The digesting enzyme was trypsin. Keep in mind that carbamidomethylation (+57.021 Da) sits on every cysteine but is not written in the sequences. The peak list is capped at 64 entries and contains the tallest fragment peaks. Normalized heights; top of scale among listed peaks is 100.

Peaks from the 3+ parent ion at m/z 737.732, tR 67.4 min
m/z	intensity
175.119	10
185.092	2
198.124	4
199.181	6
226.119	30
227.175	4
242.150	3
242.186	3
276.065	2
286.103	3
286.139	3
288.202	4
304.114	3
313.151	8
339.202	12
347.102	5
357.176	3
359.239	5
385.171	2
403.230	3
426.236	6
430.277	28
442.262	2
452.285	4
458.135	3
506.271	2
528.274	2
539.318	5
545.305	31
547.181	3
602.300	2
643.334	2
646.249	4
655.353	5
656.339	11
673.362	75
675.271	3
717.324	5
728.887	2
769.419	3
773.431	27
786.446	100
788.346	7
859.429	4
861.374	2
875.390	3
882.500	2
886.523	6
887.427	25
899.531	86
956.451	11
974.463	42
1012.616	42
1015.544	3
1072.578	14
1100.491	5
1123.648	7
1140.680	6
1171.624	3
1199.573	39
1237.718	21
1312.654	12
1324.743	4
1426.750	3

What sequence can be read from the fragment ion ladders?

Precursor m/z 737.732 at 3+ works out to 2210.174 Da neutral mass.

Here is the y series, read from the C-terminus and starting from water plus a proton (19.018):
y1 175.119: +156.101 = R
y2 288.202: +113.083 = L/I
y3 359.239: +71.037 = A
y4 430.277: +71.038 = A
y5 545.305: +115.028 = D
y6 673.362: +128.057 = Q
y7 786.446: +113.084 = L/I
y8 899.531: +113.085 = L/I
y9 1012.616: +113.085 = L/I
y10 1140.680: +128.064 = Q
y11 1237.718: +97.038 = P
y12 1324.743: +87.025 = S
End of the y ladder to MH+: 886.44 = unidentified residues

b series, read from the N-terminus, starting from a proton (1.007):
b2 242.186: +241.179 = a gap that fits K + L/I (order open)
b4 442.262: +200.076 = a gap that fits A + E (order open)
b5 602.300: +160.038 = C(+57.02)
b6 717.324: +115.024 = D
b8 887.427: +170.103 = a gap that fits A + V, or G + L/I (order open)
b9 974.463: +87.036 = S
b11 1199.573: +225.110 = a gap that fits P + Q (order open)
b12 1312.654: +113.081 = L/I

The steps fix [241.179][200.076]CD[170.103]SPQLLLQDAALR, where a mass stands for residues that they leave open. L is written for L/I.

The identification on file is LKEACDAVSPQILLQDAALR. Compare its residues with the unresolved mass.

241.179 = LK (calculated 241.179)
200.076 = EA (calculated 200.080)
170.103 = AV (calculated 170.106)
The whole peptide comes to 2210.173 Da, against 2210.174 measured.

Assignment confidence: 0.99
Ions assigned:
175.119: y1
185.092: internal SP
198.124: internal PQ-CO
199.181: internal IL-CO
226.119: internal PQ
227.175: internal IL
242.150: internal QI
242.186: b2
276.065: internal CD
286.139: internal DAV
288.202: y2
313.151: internal SPQ
339.202: internal PQI
347.102: internal ACD
357.176: internal LQD
359.239: y3
426.236: internal SPQI
430.277: y4
442.262: b4
452.285: internal PQIL
528.274: y5-NH3
545.305: y5
602.300: b5
655.353: y6-H2O
656.339: y6-NH3
673.362: y6
717.324: b6
769.419: y7-NH3
786.446: y7
859.429: a8
882.500: y8-NH3
887.427: b8
899.531: y8
956.451: b9-H2O
974.463: b9
1012.616: y9
1123.648: y10-NH3
1140.680: y10
1199.573: b11
1237.718: y11
1312.654: b12
1324.743: y12